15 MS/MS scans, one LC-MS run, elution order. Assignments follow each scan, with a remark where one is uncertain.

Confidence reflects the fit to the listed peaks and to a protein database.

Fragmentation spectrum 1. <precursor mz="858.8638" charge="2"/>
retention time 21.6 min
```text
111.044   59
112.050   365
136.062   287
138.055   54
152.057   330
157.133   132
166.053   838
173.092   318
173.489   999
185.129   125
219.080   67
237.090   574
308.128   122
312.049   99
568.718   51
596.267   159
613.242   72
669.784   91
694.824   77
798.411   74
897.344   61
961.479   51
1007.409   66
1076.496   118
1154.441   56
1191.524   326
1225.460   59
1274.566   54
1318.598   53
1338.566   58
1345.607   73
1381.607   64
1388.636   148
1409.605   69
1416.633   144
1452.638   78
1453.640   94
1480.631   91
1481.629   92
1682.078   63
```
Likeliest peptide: LAEQAERYDDM(+15.99)ASAM
Probability: 0.55
Next best: LAEQAERYDDMASAM(+15.99) [0.35]
Organism: Homo sapiens
Explained peaks under the best match:
157.133 → a2
185.129 → b2
308.128 → y3
596.267 → b10²⁺
669.784 → b11²⁺
798.411 → b7
961.479 → b8
1076.496 → b9
1191.524 → b10
1274.566 → b11-CH4SO
1338.566 → b11
1345.607 → b12-CH4SO
1381.607 → a12
1409.605 → b12

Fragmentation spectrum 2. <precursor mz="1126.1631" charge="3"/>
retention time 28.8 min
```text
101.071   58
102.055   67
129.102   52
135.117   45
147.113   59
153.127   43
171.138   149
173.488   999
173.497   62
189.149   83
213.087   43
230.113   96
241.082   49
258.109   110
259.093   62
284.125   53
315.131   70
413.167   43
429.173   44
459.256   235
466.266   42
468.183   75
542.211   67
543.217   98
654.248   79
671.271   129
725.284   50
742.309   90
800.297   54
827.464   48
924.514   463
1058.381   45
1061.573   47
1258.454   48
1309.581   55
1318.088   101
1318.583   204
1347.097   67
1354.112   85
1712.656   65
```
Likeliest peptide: (+57.02)-AEGNNQAPGEEEEEEEEATNTHPPASLPSQK
Probability: 0.35
Next best: none found
Explained peaks:
101.071 → a1
102.055 → immonium E
129.102 → y1-H2O
147.113 → y1
230.113 → a2
241.082 → int(EE-H2O)
258.109 → b2
259.093 → int(EE)
284.125 → int(PGE)
315.131 → b3
413.167 → int(PGEE)
429.173 → b4
459.256 → y4
466.266 → int(PPASL)
542.211 → int(PGEEE)
543.217 → b5
654.248 → b6-NH3
671.271 → b6
725.284 → b7-NH3
742.309 → b7
827.464 → y8
924.514 → y9
1061.573 → y10
1309.581 → y24-NH3²⁺
1318.088 → y24²⁺
1318.583 → y24²⁺ iso1

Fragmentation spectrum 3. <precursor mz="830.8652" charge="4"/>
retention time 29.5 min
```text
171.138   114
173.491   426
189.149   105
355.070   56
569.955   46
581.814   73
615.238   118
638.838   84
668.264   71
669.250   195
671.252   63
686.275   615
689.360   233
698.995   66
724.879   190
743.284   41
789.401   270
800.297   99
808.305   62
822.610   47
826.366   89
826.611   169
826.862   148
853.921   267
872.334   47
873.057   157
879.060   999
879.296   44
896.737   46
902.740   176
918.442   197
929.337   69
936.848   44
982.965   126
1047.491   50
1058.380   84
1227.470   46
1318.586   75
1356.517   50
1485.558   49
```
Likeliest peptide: AEGNN(+0.98)QAPGEEEEEEEEATNTHPPASLPSQK
Probability: 0.45
Next best: AEGN(+0.98)NQAPGEEEEEEEEATNTHPPASLPSQK [0.40]
Organism: Homo sapiens
Explained peaks under the best match:
581.814 → y11²⁺
615.238 → b6
638.838 → y12²⁺
668.264 → b7-H2O
669.250 → b7-NH3
671.252 → int(PGEEEE)
686.275 → b7
689.360 → y13²⁺
724.879 → y14²⁺
789.401 → y15²⁺
826.366 → parent-H2O⁴⁺
826.611 → parent-NH3⁴⁺
826.862 → parent-NH3⁴⁺ iso1
853.921 → y16²⁺
879.060 → y24³⁺
902.740 → y25³⁺
918.442 → y17²⁺
982.965 → y18²⁺
1047.491 → y19²⁺
1227.470 → b12
1356.517 → b13
1485.558 → b14

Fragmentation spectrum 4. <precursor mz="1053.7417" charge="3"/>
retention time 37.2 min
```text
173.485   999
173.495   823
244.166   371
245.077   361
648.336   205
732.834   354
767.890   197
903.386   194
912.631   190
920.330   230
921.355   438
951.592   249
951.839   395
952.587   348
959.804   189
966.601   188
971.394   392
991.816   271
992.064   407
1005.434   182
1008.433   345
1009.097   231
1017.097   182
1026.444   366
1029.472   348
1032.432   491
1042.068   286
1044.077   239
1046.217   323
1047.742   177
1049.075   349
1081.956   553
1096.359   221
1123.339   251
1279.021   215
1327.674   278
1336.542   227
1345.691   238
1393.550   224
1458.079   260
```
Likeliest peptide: DEEDDDDYVEEGEEEEEEEEGGLRGEK
Probability: 0.60
Next best: none found
Explained peaks:
245.077 → b2
903.386 → y16²⁺
1032.432 → y18²⁺
1047.742 → parent-H2O³⁺
1081.956 → y19²⁺
1096.359 → b9
1393.550 → y24²⁺
1458.079 → y25²⁺

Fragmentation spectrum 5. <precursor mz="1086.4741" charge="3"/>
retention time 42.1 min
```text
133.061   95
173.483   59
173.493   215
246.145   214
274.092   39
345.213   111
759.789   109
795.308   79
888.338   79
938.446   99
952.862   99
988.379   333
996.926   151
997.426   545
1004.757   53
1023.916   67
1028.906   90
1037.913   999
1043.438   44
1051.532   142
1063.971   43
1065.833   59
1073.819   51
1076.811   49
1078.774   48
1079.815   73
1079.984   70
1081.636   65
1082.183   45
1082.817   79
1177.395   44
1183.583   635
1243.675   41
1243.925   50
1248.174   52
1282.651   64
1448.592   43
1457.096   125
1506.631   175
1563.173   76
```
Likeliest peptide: REEEEEEEEEAEAGEEAVPEEEGPTVVLN
Probability: 0.90
Next best: none found
Intensity explained: 60%; Organism: Homo sapiens; Residues whose order the peaks leave open: R1-E12, G14-E15, P19-V26
Explained peaks:
133.061 → y1
246.145 → y2
345.213 → y3
759.789 → b12²⁺
795.308 → b13²⁺
888.338 → b15²⁺
952.862 → b16²⁺
988.379 → b17²⁺
1028.906 → b18-H2O²⁺
1037.913 → b18²⁺
1183.583 → y11
1282.651 → y12
1448.592 → b26-NH3²⁺
1457.096 → b26²⁺
1506.631 → b27²⁺
1563.173 → b28²⁺

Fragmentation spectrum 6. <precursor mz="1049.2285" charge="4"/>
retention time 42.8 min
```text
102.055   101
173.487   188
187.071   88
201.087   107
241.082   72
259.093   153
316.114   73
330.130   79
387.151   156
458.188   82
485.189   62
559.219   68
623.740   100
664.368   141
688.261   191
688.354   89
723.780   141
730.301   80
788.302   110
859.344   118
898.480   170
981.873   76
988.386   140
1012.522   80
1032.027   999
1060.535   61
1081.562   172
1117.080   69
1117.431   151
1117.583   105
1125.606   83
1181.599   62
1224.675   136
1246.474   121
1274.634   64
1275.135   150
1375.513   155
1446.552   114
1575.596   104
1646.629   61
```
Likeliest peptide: (+57.02)-REEEEEEEEEAEAGEEAVPEEEGPTVVLNPHPSLGYK
Probability: 0.15
Next best: RE(+57.02)EEEEEEEEAEAGEEAVPEEEGPTVVLNPHPSLGYK [0.10]; REEE(+57.02)EEEEEEAEAGEEAVPEEEGPTVVLNPHPSLGYK [0.10]; REE(+57.02)EEEEEEEAEAGEEAVPEEEGPTVVLNPHPSLGYK [0.10]
Explained peaks under the best match:
102.055 → immonium E
187.071 → int(GE)
201.087 → int(EA)
241.082 → int(EE-H2O)
259.093 → int(EE)
316.114 → int(GEE)
330.130 → int(EEA)
387.151 → int(EAGE)
485.189 → int(PEEE)
559.219 → b8²⁺
623.740 → b9²⁺
664.368 → y6
688.261 → b10²⁺
688.354 → y19³⁺
723.780 → b11²⁺
730.301 → b5
788.302 → b12²⁺
859.344 → b6
898.480 → y8
988.386 → b7
1012.522 → y9
1032.027 → y19²⁺
1081.562 → y20²⁺
1117.080 → y21²⁺
1117.431 → b8
1117.583 → y21²⁺ iso1
1125.606 → y10
1181.599 → y22²⁺
1224.675 → y11
1246.474 → b9
1274.634 → y24²⁺
1275.135 → y24²⁺ iso1
1375.513 → b10
1446.552 → b11
1575.596 → b12
1646.629 → b13

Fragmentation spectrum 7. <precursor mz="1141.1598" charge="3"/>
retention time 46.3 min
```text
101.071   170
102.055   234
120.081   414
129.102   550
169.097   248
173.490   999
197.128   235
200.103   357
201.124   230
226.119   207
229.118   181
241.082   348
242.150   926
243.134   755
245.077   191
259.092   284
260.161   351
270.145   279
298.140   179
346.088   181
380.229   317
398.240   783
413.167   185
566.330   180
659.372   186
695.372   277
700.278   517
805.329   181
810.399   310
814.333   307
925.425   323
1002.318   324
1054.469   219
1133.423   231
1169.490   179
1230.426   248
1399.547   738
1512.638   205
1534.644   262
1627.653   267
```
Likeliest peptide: KPATPAEDDEDDDIDLFGSDNEEEDKEAAQL
Probability: 0.90
Next best: none found
Intensity explained: 79%; Organism: Homo sapiens; Residues whose order the peaks leave open: K1-T4, P5-A6, L16-F17, G18-D25, K26-A29, Q30-L31
Explained peaks:
101.071 → immonium Q
102.055 → immonium E
120.081 → immonium F
169.097 → int(PA)
200.103 → int(AQ)
201.124 → int(DI-CO)
229.118 → int(DI)
241.082 → int(EE-H2O)
242.150 → y2-H2O
243.134 → y2-NH3
245.077 → int(ED)
259.092 → int(EE)
260.161 → y2
270.145 → int(PAT)
298.140 → int(PAE)
346.088 → int(DDD)
380.229 → b4-H2O
398.240 → b4
413.167 → int(PAED)
566.330 → b6
659.372 → y6
695.372 → b7
700.278 → b13²⁺
805.329 → b15-H2O²⁺
810.399 → b8
814.333 → b15²⁺
925.425 → b9
1054.469 → b10
1169.490 → b11
1399.547 → b13
1512.638 → b14
1534.644 → y14
1627.653 → b15

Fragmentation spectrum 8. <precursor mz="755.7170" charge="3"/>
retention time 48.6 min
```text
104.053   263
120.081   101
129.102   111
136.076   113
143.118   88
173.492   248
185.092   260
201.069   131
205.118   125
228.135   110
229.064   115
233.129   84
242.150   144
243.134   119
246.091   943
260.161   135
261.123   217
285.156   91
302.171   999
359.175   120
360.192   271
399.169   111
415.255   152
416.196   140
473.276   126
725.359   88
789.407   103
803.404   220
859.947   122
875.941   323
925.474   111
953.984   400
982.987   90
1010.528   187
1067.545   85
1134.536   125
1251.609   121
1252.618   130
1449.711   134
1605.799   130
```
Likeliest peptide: MNLGVGAYRDDNGKPYVLPSV
Probability: 0.90
Next best: none found
Intensity explained: 74%; Organism: Homo sapiens; Residues whose order the peaks leave open: G6-V17, S20-V21
Explained peaks:
104.053 → immonium M
136.076 → immonium Y
185.092 → int(PS)
205.118 → y2
228.135 → int(NL)
229.064 → b2-NH3
233.129 → int(PY-CO)
246.091 → b2
261.123 → int(PY)
285.156 → int(NLG)
302.171 → y3
359.175 → b3
360.192 → int(PYV)
399.169 → b4-NH3
415.255 → y4
416.196 → b4
473.276 → int(PYVL)
803.404 → y14-NH3²⁺
875.941 → y16²⁺
925.474 → y17²⁺
953.984 → y18²⁺
1010.528 → y19²⁺
1067.545 → y20²⁺
1605.799 → y14-NH3

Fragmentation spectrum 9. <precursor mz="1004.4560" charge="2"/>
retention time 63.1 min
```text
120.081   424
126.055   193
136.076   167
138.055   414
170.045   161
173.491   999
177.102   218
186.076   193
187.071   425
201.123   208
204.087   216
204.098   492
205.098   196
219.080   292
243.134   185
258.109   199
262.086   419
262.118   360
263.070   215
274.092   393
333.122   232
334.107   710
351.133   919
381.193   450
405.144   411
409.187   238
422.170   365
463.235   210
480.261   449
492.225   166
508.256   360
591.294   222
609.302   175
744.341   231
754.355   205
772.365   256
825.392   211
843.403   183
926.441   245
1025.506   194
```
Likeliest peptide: GFGFVTYATVEEVDAAM(+15.99)NA
Probability: 0.99
Next best: none found
Intensity explained: 72%; Residues whose order the peaks leave open: G1-F2, T9-A15, N18-A19
Explained peaks:
120.081 → immonium F
136.076 → immonium Y
177.102 → a2
187.071 → y2-NH3
201.123 → int(VT)
204.098 → y2
205.098 → b2
219.080 → int(AM(+15.99))
258.109 → int(DAA)
262.086 → int(M(+15.99)N)
262.118 → b3
333.122 → y3-H2O
334.107 → y3-NH3
351.133 → y3
381.193 → a4
405.144 → y4-NH3
409.187 → b4
422.170 → y4
480.261 → a5
508.256 → b5
591.294 → b6-H2O
609.302 → b6
754.355 → b7-H2O
772.365 → b7
825.392 → b8-H2O
843.403 → b8
926.441 → b9-H2O
1025.506 → b10-H2O

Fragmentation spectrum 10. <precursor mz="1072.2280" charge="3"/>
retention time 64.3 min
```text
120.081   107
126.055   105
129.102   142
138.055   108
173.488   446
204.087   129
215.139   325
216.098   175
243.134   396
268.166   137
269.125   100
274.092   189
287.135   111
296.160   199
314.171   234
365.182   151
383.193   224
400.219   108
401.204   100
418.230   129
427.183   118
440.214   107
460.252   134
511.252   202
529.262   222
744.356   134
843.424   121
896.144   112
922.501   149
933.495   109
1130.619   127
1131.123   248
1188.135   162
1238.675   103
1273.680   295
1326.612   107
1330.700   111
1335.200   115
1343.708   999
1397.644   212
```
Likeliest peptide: ELASQPDVDGFLVGGASLK(+57.02)PEFVDIINAKQ
Probability: 0.30
Next best: none found
Explained peaks:
120.081 → immonium F
215.139 → a2
216.098 → int(SQ)
243.134 → b2
269.125 → int(ASQ-H2O)
287.135 → int(ASQ)
296.160 → b3-H2O
314.171 → b3
383.193 → b4-H2O
400.219 → int(LASQ)
401.204 → b4
427.183 → int(PDVD)
440.214 → int(QPDV)
460.252 → y4
511.252 → b5-H2O
529.262 → b5
922.501 → y17²⁺
1130.619 → y21²⁺
1131.123 → y21²⁺ iso1
1188.135 → y22²⁺
1273.680 → y11
1335.200 → y25-NH3²⁺
1343.708 → y25²⁺

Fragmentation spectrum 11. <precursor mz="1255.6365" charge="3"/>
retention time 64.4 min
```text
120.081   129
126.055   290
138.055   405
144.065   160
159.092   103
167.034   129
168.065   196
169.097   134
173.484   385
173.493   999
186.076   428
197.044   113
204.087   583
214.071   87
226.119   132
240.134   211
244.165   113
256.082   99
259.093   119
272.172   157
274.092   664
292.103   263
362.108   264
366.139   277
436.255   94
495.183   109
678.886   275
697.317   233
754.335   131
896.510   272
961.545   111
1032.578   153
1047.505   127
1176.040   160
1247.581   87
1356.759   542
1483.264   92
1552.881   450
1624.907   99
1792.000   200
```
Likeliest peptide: DGQEGPIGPP(+15.99)GPQGEQGVEGAPAAPVPQVAFSAALSLPR
Probability: 0.35
Next best: none found
Explained peaks:
120.081 → immonium F
226.119 → int(GAP)
240.134 → int(APA)
272.172 → y2
436.255 → int(PAAPV)
678.886 → y13²⁺
697.317 → b7
754.335 → b8
896.510 → y18²⁺
961.545 → y9
1032.578 → y10
1356.759 → y13
1552.881 → y15
1792.000 → y18

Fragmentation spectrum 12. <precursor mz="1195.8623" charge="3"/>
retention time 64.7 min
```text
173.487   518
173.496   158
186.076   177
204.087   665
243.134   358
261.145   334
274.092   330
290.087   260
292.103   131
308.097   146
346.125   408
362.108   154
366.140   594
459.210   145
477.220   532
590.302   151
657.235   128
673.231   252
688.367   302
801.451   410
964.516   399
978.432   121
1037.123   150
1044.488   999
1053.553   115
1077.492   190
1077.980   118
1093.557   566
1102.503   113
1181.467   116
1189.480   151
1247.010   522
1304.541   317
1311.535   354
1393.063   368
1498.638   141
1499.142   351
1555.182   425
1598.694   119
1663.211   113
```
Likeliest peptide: FEIINAIYEPTEEEC(+57.02)EWKPDEEDEISEEL
Probability: 0.90
Next best: none found
Intensity explained: 54%; Organism: Homo sapiens; Residues whose order the peaks leave open: F1-A6, P10-K18, P19-E24, E28-L29
Explained peaks:
243.134 → y2-H2O
261.145 → y2
346.125 → int(SEE)
459.210 → y4-H2O
477.220 → y4
590.302 → y5
688.367 → b6
801.451 → b7
964.516 → b8
1093.557 → b9
1189.480 → y10-H2O
1247.010 → y20²⁺
1304.541 → y11
1311.535 → y21²⁺
1393.063 → y22²⁺
1498.638 → b24²⁺
1499.142 → b24²⁺ iso1
1555.182 → b25²⁺
1598.694 → b26²⁺
1663.211 → b27²⁺

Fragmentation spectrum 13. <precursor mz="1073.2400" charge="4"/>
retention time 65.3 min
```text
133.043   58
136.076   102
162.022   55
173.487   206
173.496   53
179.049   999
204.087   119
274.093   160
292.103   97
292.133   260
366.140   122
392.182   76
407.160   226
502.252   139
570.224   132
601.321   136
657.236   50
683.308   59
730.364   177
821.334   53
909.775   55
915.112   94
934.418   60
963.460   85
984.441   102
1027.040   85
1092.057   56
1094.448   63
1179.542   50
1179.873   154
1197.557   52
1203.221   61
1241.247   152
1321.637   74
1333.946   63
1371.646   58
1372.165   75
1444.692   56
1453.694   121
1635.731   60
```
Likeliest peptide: VSDTVVEPYNATLSVHQLVENTDETYC(+57.02)IDNEALYDIC(+57.02)
Probability: 0.90
Next best: none found
Intensity explained: 53%; Residues whose order the peaks leave open: V1-V5, P8-V19, E20-A32
Explained peaks:
133.043 → immonium C(cam)
136.076 → immonium Y
179.049 → y1
292.133 → y2
392.182 → int(LYD)
407.160 → y3
502.252 → b5
570.224 → y4
601.321 → b6
683.308 → y5
730.364 → b7
1027.040 → b19²⁺
1094.448 → y9-H2O
1444.692 → b26-NH3²⁺

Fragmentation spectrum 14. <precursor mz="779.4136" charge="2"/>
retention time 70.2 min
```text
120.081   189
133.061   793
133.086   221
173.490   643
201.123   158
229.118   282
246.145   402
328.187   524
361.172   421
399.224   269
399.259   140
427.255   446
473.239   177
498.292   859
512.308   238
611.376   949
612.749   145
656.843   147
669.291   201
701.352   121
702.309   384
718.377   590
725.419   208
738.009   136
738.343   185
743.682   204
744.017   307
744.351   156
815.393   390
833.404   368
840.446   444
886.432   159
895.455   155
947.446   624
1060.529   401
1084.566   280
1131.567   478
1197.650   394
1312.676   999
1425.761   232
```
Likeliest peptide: VDIVAINDPFIDLN
Probability: 0.99
Next best: none found
Intensity explained: 76%; Organism: Homo sapiens; Residues whose order the peaks leave open: V1-I3, P9-F10
Explained peaks:
120.081 → immonium F
133.061 → y1
229.118 → y2-NH3
246.145 → y2
328.187 → b3
361.172 → y3
399.224 → int(DIVA)
399.259 → a4
427.255 → b4
473.239 → int(DPFI)
498.292 → b5
611.376 → b6
701.352 → y6-NH3
718.377 → y6
725.419 → b7
815.393 → y7-H2O
833.404 → y7
840.446 → b8
947.446 → y8
1060.529 → y9
1084.566 → b10
1131.567 → y10
1197.650 → b11
1312.676 → b12
1425.761 → b13

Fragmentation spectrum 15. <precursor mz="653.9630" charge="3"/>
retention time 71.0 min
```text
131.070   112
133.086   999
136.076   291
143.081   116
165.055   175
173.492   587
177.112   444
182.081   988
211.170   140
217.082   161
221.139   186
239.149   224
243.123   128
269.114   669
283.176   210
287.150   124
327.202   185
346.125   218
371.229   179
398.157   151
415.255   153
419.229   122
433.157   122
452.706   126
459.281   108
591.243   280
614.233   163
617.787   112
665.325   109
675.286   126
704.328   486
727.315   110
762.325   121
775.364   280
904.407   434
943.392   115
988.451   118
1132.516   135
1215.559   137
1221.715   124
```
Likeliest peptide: AAFDDAIAELDTLSEESY
Probability: 0.99
Next best: none found
Intensity explained: 50%; Organism: Homo sapiens; Residues whose order the peaks leave open: F3-A6, S14-E15
Explained peaks:
136.076 → immonium Y
143.081 → b2
182.081 → y1
217.082 → int(DT)
269.114 → y2
346.125 → int(SEE)
398.157 → y3
433.157 → int(SEES)
591.243 → b6
614.233 → y5
704.328 → b7
727.315 → y6
775.364 → b8
904.407 → b9
943.392 → y8
1132.516 → b11
1215.559 → b12-H2O

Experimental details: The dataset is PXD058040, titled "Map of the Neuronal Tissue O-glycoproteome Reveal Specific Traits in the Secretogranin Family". Sample organism: Homo sapiens. Recorded for this sample: strain: SH-SY5Y; material: conditioned culture medium (secretome); genotype: wild type; medium: serum-free RPMI. For digestion, trypsin was used. Tandem mass spectra were obtained on Orbitrap Fusion by means of HCD fragmentation.